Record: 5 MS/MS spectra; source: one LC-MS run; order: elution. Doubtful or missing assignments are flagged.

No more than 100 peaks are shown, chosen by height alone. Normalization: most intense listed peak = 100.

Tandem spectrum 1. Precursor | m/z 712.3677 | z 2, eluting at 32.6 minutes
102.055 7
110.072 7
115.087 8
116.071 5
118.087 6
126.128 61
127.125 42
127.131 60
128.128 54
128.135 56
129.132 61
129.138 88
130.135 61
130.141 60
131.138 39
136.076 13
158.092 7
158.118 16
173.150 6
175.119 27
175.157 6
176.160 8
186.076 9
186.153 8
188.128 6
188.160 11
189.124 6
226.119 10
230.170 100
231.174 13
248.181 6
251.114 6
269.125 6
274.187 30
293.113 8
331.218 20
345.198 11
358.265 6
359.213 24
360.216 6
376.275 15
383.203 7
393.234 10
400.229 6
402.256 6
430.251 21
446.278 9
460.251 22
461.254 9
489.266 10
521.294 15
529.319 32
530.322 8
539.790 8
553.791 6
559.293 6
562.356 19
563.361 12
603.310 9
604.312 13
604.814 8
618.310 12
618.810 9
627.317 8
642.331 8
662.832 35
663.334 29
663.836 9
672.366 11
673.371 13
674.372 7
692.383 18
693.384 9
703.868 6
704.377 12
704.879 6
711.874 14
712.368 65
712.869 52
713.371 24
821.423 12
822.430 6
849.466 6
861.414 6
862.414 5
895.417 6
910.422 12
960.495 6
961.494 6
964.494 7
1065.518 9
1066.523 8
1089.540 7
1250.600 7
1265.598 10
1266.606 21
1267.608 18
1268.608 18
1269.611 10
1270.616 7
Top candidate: [TMT6plex]-EAVYEREEAV (secure)
Modifications: a TMT 6/10/11-plex tag on the N-terminus; Error: +1.0 ppm; Intensity explained: 63%; Bonds covered: 9 of 9
Fragment annotation:
Imm-E: 102.06
y1: 118.09
tag reporter: 126.13
tag reporter: 127.13
tag reporter: 127.13
tag reporter: 128.13
tag reporter: 128.14
tag reporter: 129.13
tag reporter: 129.14
tag reporter: 130.14
tag reporter: 130.14
tag reporter: 131.14
Imm-Y: 136.08
y2: 189.12
tag ion: 230.17
tag ion iso1: 231.17
a1: 331.22
b1: 359.21
b1 iso1: 360.22
a2: 402.26
b2: 430.25
b6²⁺: 489.27
b3: 529.32
b3 iso1: 530.32
b7²⁺: 553.79
y5: 603.31
b8²⁺: 618.31
b8²⁺ iso1: 618.81
b4: 692.38
b4 iso1: 693.38
precursor²⁺: 712.37
precursor²⁺ iso1: 712.87
precursor²⁺ iso2: 713.37
b5: 821.42
b5 iso1: 822.43
y7: 895.42
b6-NH3: 960.50
b6-NH3 iso1: 961.49
y9: 1065.52
y9 iso1: 1066.52
b7-NH3: 1089.54

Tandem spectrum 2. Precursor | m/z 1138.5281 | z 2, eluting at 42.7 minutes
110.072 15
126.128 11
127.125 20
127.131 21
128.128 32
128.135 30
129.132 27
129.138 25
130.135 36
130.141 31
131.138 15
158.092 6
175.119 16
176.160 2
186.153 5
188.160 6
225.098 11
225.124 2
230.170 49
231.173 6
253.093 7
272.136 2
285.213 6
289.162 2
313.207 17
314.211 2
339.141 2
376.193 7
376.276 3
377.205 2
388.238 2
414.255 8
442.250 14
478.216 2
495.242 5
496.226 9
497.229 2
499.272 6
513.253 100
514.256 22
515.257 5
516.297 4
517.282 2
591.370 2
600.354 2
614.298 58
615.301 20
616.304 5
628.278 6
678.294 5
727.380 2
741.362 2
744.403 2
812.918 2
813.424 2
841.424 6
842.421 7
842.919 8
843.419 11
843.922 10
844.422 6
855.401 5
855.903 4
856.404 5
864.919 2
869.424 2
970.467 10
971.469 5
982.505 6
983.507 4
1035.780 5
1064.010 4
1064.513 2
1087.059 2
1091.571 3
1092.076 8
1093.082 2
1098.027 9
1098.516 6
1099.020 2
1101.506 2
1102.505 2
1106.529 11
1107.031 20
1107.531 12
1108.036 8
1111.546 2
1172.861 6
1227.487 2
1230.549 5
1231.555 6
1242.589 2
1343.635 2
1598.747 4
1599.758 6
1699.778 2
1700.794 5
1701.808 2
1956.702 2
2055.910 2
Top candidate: [TMT6plex]-M[Oxidation]EGDLNEMEIQLN[Deamidated]HSNR (secure)
Modifications: a TMT 6/10/11-plex tag on the N-terminus, oxidation on M1 and deamidation on N13; Error: +0.2 ppm; Intensity explained: 78%; Bonds covered: 12 of 16
Fragment annotation:
Imm-H: 110.07
tag reporter: 126.13
tag reporter: 127.13
tag reporter: 127.13
tag reporter: 128.13
tag reporter: 128.14
tag reporter: 129.13
tag reporter: 129.14
tag reporter: 130.14
tag reporter: 130.14
tag reporter: 131.14
y1-NH3: 158.09
y1: 175.12
tag ion: 230.17
tag ion iso1: 231.17
y2-NH3: 272.14
y2: 289.16
HSN internal: 339.14
y3: 376.19
b1: 377.21
b2-CH4SO: 442.25
y4-H2O: 495.24
y4-NH3: 496.23
y4-NH3 iso1: 497.23
b3-CH4SO: 499.27
y4: 513.25
y4 iso1: 514.26
y4 iso2: 515.26
b4-CH4SO: 614.30
b4-CH4SO iso1: 615.30
b4-CH4SO iso2: 616.30
y5: 628.28
b4: 678.29
b5-CH4SO: 727.38
y6: 741.36
b6-CH4SO: 841.42
y7: 869.42
b7-CH4SO: 970.47
b7-CH4SO iso1: 971.47
y8: 982.51
y8 iso1: 983.51
b8-CH4SO: 1101.51
b8-CH4SO iso1: 1102.51
precursor-CH4SO²⁺: 1106.53
precursor-CH4SO²⁺ iso1: 1107.03
precursor-CH4SO²⁺ iso2: 1107.53
precursor-CH4SO²⁺ iso3: 1108.04
y9: 1111.55
b9-CH4SO: 1230.55
b9-CH4SO iso1: 1231.56
y10: 1242.59
b10-CH4SO: 1343.64
y13: 1598.75
y13 iso1: 1599.76

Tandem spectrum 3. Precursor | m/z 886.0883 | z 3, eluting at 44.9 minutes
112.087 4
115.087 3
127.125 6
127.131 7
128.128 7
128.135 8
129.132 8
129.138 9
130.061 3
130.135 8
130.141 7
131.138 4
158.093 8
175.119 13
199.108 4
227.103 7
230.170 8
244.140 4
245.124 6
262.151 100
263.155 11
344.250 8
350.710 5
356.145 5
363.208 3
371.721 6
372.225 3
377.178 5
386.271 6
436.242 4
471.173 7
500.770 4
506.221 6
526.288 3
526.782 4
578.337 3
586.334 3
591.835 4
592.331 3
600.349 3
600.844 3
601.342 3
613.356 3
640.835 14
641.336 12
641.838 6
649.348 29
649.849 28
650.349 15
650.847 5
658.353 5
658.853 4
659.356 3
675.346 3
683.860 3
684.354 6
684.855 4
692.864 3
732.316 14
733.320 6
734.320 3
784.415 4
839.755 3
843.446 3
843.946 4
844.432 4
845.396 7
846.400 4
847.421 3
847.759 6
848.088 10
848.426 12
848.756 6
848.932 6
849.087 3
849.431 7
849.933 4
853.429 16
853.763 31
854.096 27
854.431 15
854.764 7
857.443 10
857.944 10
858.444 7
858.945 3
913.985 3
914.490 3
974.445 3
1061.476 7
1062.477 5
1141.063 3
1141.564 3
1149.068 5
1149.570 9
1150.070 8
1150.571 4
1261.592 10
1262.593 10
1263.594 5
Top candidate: [TMT6plex]-RMS[Phospho]REPTLDSISELPEEDSR (secure)
Modifications: a TMT 6/10/11-plex tag on the N-terminus and phosphorylation on S3; Error: +0.6 ppm; Intensity explained: 75%; Bonds covered: 10 of 19
Fragment annotation:
Imm-R-NH3: 112.09
tag reporter: 127.13
tag reporter: 127.13
tag reporter: 128.13
tag reporter: 128.14
tag reporter: 129.13
tag reporter: 129.14
tag reporter: 130.14
tag reporter: 130.14
tag reporter: 131.14
y1-NH3: 158.09
y1: 175.12
PT internal: 199.11
EP internal: 227.10
tag ion: 230.17
y2-H2O: 244.14
y2-NH3: 245.12
y2: 262.15
y2 iso1: 263.16
PEE internal: 356.15
b4-H3PO4²⁺: 371.72
b4-H3PO4²⁺ iso1: 372.23
y3: 377.18
b1: 386.27
b5-H3PO4²⁺: 436.24
PEED internal: 471.17
y4: 506.22
b3-H3PO4: 586.33
b8-H3PO4²⁺: 591.84
b9-H3PO4²⁺: 649.35
b9-H3PO4²⁺ iso1: 649.85
b9-H3PO4²⁺ iso2: 650.35
b9-H3PO4²⁺ iso3: 650.85
b10-H3PO4²⁺: 692.86
y6: 732.32
y6 iso1: 733.32
y6 iso2: 734.32
y7: 845.40
y7 iso1: 846.40
precursor-H3PO4³⁺: 853.43
precursor-H3PO4³⁺ iso1: 853.76
precursor-H3PO4³⁺ iso2: 854.10
precursor-H3PO4³⁺ iso3: 854.43
b13-H3PO4²⁺: 857.44
b13-H3PO4²⁺ iso1: 857.94
b13-H3PO4²⁺ iso2: 858.44
b13-H3PO4²⁺ iso3: 858.95
b14-H3PO4²⁺: 913.99
b14-H3PO4²⁺ iso1: 914.49
y8: 974.45
y9: 1061.48
y9 iso1: 1062.48
b18-H3PO4²⁺: 1149.07
b18-H3PO4²⁺ iso1: 1149.57
b18-H3PO4²⁺ iso2: 1150.07
b18-H3PO4²⁺ iso3: 1150.57
y11: 1261.59
y11 iso1: 1262.59
y11 iso2: 1263.59

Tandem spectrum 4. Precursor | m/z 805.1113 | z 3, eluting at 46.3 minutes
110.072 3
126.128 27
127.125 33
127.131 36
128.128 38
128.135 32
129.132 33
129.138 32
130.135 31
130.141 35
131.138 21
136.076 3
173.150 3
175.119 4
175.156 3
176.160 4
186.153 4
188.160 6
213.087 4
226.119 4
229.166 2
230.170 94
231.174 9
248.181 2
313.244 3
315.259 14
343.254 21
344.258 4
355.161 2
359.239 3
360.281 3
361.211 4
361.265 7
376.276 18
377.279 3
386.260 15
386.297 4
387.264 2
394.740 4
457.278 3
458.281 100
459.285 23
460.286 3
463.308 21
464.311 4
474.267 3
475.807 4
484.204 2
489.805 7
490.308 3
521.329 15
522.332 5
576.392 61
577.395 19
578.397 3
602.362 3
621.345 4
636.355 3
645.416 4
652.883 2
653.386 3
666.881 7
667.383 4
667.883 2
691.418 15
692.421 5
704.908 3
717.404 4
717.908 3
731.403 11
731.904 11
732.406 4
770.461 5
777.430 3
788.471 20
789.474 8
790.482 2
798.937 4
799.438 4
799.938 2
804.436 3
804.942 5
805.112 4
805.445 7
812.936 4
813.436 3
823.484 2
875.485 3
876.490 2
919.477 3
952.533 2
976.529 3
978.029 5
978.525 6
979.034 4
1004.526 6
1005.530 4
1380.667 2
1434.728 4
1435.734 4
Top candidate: [TMT6plex]-TQGMLK[TMT6plex]DTQLHLDDALR (favoured); or [TMT6plex]-ETDK[TMT6plex]NISEAFEDLSK[TMT6plex] (outside chance)
The fragments do not clearly separate these candidates.
Fragment annotation for the first candidate:
Imm-H: 110.07
tag reporter: 126.13
tag reporter: 127.13
tag reporter: 127.13
tag reporter: 128.13
tag reporter: 128.14
tag reporter: 129.13
tag reporter: 129.14
tag reporter: 130.14
tag reporter: 130.14
tag reporter: 131.14
y1: 175.12
tag ion: 230.17
tag ion iso1: 231.17
y3: 359.24
y4: 474.27
precursor-NH3³⁺: 799.44
precursor³⁺: 805.11
precursor³⁺ iso1: 805.45
y13-NH3²⁺: 875.49
y15²⁺: 978.03
y15²⁺ iso1: 978.53
y15²⁺ iso2: 979.03

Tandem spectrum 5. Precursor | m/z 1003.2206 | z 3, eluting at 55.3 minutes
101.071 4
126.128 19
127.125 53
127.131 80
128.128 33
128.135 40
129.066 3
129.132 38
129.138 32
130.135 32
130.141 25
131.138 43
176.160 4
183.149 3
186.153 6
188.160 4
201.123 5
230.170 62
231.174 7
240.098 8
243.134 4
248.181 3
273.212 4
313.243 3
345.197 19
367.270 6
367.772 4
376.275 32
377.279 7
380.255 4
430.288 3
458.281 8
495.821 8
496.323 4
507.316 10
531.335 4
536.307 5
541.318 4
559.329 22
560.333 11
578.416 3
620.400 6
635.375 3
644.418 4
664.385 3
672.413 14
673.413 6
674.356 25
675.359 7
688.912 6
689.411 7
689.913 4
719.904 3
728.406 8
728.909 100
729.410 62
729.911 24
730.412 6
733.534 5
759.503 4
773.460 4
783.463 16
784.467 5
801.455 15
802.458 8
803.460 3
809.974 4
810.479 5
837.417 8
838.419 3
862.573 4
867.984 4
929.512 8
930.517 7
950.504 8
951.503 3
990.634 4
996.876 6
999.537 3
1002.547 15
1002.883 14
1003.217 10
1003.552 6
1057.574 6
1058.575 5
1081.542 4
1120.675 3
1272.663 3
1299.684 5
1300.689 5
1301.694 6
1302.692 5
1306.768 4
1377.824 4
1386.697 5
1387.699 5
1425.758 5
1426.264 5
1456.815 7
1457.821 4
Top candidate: no confident match

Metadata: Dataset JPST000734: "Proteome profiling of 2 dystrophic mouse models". The sample was prepared from Mus musculus. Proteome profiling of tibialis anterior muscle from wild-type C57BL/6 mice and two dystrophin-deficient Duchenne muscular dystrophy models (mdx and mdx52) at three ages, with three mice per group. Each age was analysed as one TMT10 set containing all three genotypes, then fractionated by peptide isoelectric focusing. Conditions of this sample: strain: C57BL/6 background; material: tibialis anterior muscle; health: mixed: healthy and Duchenne muscular dystrophy models; time: 16 weeks of age; multiplexed genotypes: wild type, mdx, mdx52 (3 mice each); fraction: IEF fraction 23. Enzymatic digestion was performed using trypsin. Measured on Q Exactive (HCD).